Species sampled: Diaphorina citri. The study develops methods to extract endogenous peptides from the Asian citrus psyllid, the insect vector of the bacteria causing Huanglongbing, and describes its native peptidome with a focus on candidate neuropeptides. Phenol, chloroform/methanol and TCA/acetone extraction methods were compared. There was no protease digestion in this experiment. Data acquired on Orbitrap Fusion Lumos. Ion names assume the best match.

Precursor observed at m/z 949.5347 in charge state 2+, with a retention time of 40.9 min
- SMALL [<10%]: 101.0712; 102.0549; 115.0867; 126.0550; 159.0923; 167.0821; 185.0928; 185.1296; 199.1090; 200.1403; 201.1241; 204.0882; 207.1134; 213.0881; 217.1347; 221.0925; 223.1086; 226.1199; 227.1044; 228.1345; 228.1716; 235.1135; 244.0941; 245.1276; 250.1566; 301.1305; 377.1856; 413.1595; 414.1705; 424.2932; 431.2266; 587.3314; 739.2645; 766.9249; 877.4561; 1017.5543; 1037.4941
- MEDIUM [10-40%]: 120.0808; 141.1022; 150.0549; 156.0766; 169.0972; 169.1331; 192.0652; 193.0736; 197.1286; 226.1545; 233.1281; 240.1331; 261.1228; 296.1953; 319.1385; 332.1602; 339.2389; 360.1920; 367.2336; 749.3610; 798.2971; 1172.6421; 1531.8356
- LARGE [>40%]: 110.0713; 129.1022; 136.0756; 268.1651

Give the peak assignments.
y1 +H	156.0766
y2 +Y	319.1385
y6	749.3610
y7 +K	877.4561
y10 +PVV	1172.6421
y13 +PYV	1531.8356
b2 +AP	169.0972
b3 +V	268.1651
b4 +V	367.2336
y2-H2O	301.1305
b3-H2O	250.1566
a2	141.1022
a4	339.2389
internal PVV	296.1953
internal VPY	360.1920
internal PVVK	424.2932
internal PVAY	431.2266
Imm-H	110.0713
Imm-Y	136.0756

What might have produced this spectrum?
APVVPYVPVVKPVAYYH
Conf.: secure
Competing matches: none found

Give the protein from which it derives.
Extensin-1-like (LOC103511705, A0A1S3D574), residues 112 to 128.

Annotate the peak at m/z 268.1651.
Assignment for m/z 268.1651: b3, i.e. the first 3 residues (APV), charge 1+.

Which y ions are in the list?
y1, y2, y6, y7, y10 and y13.